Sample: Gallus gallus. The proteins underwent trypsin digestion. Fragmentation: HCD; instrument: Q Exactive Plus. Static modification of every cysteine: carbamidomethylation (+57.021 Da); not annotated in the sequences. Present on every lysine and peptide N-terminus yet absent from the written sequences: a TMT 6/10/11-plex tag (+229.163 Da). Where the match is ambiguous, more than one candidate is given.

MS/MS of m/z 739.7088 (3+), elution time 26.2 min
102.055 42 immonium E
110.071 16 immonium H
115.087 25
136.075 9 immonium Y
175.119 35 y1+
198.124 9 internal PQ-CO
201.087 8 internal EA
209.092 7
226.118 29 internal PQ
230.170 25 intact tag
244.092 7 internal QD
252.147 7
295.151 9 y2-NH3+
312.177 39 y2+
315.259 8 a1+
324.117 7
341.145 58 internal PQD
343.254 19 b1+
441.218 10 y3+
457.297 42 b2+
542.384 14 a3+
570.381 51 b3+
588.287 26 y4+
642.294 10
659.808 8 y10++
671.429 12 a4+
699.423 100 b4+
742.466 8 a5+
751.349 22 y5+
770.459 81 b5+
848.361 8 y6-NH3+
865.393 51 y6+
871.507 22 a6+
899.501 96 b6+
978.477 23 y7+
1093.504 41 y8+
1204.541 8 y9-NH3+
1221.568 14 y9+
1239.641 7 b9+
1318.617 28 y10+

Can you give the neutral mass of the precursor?
Neutral mass = 3 × (m/z − 1.00728) = 2216.105 Da.

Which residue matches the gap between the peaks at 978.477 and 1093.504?
The peaks are 115.027 apart, matching aspartate (D) with residue mass 115.027.

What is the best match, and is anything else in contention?
INLEAEPQDINYFEHR, secure, 99%

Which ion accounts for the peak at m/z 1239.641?
You are looking at b9+ at m/z 1239.641, which corresponds to the first 9 residues (INLEAEPQD), charge 1+.

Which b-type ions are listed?
b1, b2, b3, b4, b5, b6 and b9.

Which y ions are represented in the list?
y1, y2, y3, y4, y5, y6, y7, y8, y9 and y10.